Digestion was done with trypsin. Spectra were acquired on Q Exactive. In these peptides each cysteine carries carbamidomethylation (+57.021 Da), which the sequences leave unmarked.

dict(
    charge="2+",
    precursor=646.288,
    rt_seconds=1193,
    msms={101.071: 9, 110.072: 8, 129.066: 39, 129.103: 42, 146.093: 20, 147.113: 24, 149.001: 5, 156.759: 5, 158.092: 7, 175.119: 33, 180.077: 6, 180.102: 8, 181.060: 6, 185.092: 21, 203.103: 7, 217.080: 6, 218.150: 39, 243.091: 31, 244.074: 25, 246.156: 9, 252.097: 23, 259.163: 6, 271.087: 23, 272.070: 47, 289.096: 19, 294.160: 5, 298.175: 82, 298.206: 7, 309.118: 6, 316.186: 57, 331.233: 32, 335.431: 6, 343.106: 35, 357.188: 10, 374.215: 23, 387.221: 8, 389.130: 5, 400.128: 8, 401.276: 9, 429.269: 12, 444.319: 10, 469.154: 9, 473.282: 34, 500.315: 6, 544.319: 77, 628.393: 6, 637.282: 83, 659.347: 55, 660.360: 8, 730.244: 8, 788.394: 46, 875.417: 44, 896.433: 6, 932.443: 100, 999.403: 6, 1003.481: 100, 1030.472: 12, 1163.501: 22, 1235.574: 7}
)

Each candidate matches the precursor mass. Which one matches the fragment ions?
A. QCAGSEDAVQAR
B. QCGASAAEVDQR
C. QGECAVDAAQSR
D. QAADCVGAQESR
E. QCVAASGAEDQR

Answer: A
Ion matches (b and y): 12 for A, 6 for B, 2 for C, 2 for D and 4 for E.

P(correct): 0.99
Peak annotations:
101.071	a1
129.066	int. AG
158.092	y1-NH3
175.119	y1
217.080	int. SE
246.156	y2
271.087	b2-H2O
272.070	b2-NH3
289.096	b2
343.106	b3-NH3
357.188	y3-NH3
374.215	y3
389.130	int. GSED
400.128	b4-NH3
473.282	y4
544.319	y5
637.282	precursor-H2O²⁺
659.347	y6
730.244	b7-H2O
788.394	y7
875.417	y8
932.443	y9
1003.481	y10
1163.501	y11